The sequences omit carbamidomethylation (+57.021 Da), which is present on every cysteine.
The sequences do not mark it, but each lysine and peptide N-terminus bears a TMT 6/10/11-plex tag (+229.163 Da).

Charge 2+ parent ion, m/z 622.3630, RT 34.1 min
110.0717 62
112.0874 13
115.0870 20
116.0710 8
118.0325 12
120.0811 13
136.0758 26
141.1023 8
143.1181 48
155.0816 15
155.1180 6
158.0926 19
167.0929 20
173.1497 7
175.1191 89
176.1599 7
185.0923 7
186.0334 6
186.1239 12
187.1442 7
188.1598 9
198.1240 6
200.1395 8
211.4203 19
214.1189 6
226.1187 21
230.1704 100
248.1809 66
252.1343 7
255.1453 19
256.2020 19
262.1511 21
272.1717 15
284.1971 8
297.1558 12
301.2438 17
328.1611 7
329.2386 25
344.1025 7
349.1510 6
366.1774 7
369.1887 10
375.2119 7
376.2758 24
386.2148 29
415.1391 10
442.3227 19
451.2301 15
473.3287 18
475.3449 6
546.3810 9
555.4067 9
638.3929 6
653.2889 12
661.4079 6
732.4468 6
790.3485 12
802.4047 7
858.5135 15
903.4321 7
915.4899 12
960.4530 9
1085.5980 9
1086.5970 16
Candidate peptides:
1) VIITSDNPR (99%)
PTMs: only the fixed ones
Elemental formula: C51[13C]4H95N14[15N]O17
Calculated mass: 1242.7135 Da
Explained intensity: 37%
Backbone bonds with an ion: 6 of 8
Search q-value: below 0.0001
Peak identities:
- 175.1191: y1
- 272.1717: y2
- 386.2148: y3
- 802.4047: y7
- 915.4899: y8
- 329.2386: b1
- 442.3227: b2
- 555.4067: b3
- 858.5135: b6
- 158.0926: y1-NH3
- 255.1453: y2-NH3
- 369.1887: y3-NH3
- 301.2438: a1
- 112.0874: imm(R-NH3)
- 230.1704: whole tag

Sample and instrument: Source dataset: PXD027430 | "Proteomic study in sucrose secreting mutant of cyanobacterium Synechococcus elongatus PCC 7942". Sample: Synechococcus elongatus PCC 7942 = FACHB-805. Sample details: strain: PCC 7942. The proteins underwent trypsin digestion. Spectrometer: Q Exactive HF.